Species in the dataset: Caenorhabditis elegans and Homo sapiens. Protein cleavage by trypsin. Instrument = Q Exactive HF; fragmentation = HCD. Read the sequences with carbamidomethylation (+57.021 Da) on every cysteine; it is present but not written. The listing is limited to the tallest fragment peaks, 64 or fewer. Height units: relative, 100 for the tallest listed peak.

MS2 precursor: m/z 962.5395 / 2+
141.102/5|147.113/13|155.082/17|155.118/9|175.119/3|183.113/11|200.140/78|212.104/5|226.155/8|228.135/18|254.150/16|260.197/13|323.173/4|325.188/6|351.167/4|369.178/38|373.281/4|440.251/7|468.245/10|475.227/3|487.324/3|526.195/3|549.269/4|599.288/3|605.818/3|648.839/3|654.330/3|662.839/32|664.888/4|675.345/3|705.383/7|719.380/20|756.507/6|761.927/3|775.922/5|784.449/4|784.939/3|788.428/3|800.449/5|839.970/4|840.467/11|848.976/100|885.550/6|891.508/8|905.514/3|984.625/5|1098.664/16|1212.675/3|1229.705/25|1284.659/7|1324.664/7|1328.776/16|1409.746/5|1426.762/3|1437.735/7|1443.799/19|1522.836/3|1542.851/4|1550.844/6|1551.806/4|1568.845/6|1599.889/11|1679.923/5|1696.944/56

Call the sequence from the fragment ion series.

A precursor at m/z 962.5395 with charge 2+ means a neutral mass of 1923.064 Da.

For the y series, read from the C-terminus and start from water plus a proton (19.018):
y1 147.113: +128.095 = K
y2 260.197: +113.084 = L/I
y3 373.281: +113.084 = L/I
y4 487.324: +114.043 = N
y6 756.507: +269.183 = possibly L/I + R
y7 885.550: +129.043 = E
y8 984.625: +99.075 = V
y9 1098.664: +114.039 = N
y10 1229.705: +131.041 = M
y11 1328.776: +99.071 = V
y12 1443.799: +115.023 = D
y? 1599.889: +156.090 = possibly R, or G + V
y? 1696.944: +97.055 = P
Subtract the last y ion from the whole peptide (MH+): 227.13 = possibly A + R, or L/I + N, or Q + V

The b ladder begins at 1.007 (a proton) and is read from the N-terminus:
b2 228.135: +227.128 = possibly A + R, or L/I + N, or Q + V
b3 325.188: +97.053 = P
b? 1324.664: +999.476 = residues left unassigned
b? 1551.806: +227.142 = possibly A + R, or L/I + N, or Q + V
Beyond the last b ion, up to the whole peptide (MH+, less water): 354.26 = residues left unassigned

b 1324.664 plus y 756.507 differs from the neutral mass plus two protons by 156.09 = R
b 1324.664 plus y 487.324 differs from the neutral mass plus two protons by 113.09 = L/I

So far the sequence reads [227.128]P[156.090]DVMNVERLNLLK, with masses in place of the unread parts. L stands for leucine or isoleucine, which have the same mass.

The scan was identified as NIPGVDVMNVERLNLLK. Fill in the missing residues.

227.128: NI, 227.127 by calculation
156.090: GV, 156.090 by calculation
Calculated mass 1923.061 Da; observed 1923.064 Da.

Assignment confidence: 99%
What each peak is: 147.113 = y1, 155.082 = internal PG, 200.140 = a2, 228.135 = b2, 254.150 = internal PGV, 260.197 = y2, 325.188 = b3, 369.178 = internal PGVD, 373.281 = y3, 468.245 = internal PGVDV, 487.324 = y4, 599.288 = internal PGVDVM, 654.330 = b12-17^2, 662.839 = b12^2, 664.888 = y11^2, 719.380 = b13^2, 756.507 = y6, 800.449 = y14^2, 839.970 = y15-18^2, 840.467 = y15-17^2, 848.976 = y15^2, 885.550 = y7, 905.514 = y16^2, 984.625 = y8, 1098.664 = y9, 1212.675 = y10-17, 1229.705 = y10, 1324.664 = b12, 1328.776 = y11, 1426.762 = y12-17, 1443.799 = y12, 1551.806 = b14, 1599.889 = y14, 1679.923 = y15-17, 1696.944 = y15